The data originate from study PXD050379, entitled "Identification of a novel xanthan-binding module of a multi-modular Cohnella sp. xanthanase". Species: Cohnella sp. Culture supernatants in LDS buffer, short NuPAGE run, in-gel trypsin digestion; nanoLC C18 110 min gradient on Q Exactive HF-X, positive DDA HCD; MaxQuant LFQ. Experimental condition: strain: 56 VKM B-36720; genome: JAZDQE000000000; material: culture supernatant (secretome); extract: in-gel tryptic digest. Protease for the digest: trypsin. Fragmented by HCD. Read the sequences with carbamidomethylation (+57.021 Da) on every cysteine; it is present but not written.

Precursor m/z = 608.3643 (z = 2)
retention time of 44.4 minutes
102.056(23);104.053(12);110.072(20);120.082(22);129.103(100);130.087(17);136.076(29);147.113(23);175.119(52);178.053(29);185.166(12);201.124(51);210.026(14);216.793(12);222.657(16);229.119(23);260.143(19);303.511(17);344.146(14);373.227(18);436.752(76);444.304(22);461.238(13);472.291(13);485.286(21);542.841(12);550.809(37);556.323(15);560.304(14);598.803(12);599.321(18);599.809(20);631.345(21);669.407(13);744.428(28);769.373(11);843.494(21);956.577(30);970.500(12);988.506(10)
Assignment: MKLVIAVAQDK - 0.99
Theoretical neutral mass: 1214.7057 Da
Explained intensity: 38%
Protein: Cyclic-di-AMP receptor (KB449_31200, A0ABT6TSG9)
Protein positions: 1-11
Order taken from the database: A8-D10
Explained peaks:
ion	m/z
imm(M)	104.053
y1-H2O	129.103
y1-NH3	130.087
y1	147.113
b2	260.143
b3	373.227
a4	444.304
y4	461.238
b4	472.291
y10 2+	542.841
y5	560.304
y6	631.345
y7	744.428
y8	843.494
y9	956.577